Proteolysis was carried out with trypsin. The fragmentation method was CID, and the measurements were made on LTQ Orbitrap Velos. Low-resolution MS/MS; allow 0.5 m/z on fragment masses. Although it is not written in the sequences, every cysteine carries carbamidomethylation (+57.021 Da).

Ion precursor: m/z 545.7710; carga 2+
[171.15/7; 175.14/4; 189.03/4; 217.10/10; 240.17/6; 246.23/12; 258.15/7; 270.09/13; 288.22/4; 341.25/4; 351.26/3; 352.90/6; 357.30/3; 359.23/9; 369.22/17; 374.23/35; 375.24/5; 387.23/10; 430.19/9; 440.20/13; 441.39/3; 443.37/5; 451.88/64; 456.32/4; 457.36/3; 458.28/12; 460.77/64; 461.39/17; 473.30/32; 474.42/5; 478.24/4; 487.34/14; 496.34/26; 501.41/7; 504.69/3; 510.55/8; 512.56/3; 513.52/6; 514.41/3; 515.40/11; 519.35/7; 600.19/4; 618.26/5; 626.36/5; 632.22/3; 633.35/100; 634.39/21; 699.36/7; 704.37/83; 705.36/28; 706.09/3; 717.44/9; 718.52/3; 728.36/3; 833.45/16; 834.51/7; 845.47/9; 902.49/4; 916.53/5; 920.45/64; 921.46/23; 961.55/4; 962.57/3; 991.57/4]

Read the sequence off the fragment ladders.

Precursor m/z 545.7710, charge 2+, neutral mass 1089.527 Da.

y ladder from the C-terminus, baseline water + proton = 19.018:
y1 175.14: +156.12 = R
y2 246.23: +71.09 = A
y3 374.23: +128.00 = K/Q
y4 473.30: +99.07 = V
y5 633.35: +160.05 = C(+57.02)
y6 704.37: +71.02 = A
y7 833.45: +129.08 = E
y8 920.45: +87.00 = S
y9 991.57: +71.12 = A
The last y ion falls 98.96 short of MH+, which corresponds to V

b ions read from the N-terminal end; the starting point is a proton (1.007):
b2 171.15: +170.14 = possibly A + V, or G + L/I
b3 258.15: +87.00 = S
b4 387.23: +129.08 = E
b5 458.28: +71.05 = A
b6 618.26: +159.98 = C(+57.02)
b7 717.44: +99.18 = V
b8 845.47: +128.03 = K/Q
b9 916.53: +71.06 = A
From: last b ion; to: whole peptide (MH+ - H2O); difference: 155.99 = R

VASEACVQAR, calculated mass 1089.524 Da, is the peptide that was matched. Caveat: nothing in these steps tells K from Q.

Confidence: almost certain, 99%
What each peak is: 171.15 b2 | 175.14 y1 | 240.17 b3-H2O | 246.23 y2 | 258.15 b3 | 352.90 y6++ | 357.30 y3-NH3 | 359.23 a4 | 369.22 b4-H2O | 374.23 y3 | 375.24 y3 isotope | 387.23 b4 | 440.20 b5-H2O | 441.39 b5-H2O isotope | 451.88 y8-H2O++ | 456.32 y4-NH3 | 458.28 b5 | 460.77 y8++ | 473.30 y4 | 474.42 y4 isotope | 487.34 y9-H2O++ | 496.34 y9++ | 600.19 b6-H2O | 618.26 b6 | 633.35 y5 | 634.39 y5 isotope | 699.36 b7-H2O | 704.37 y6 | 705.36 y6 isotope | 717.44 b7 | 718.52 b7 isotope | 833.45 y7 | 834.51 y7 isotope | 845.47 b8 | 902.49 y8-H2O | 916.53 b9 | 920.45 y8 | 921.46 y8 isotope | 991.57 y9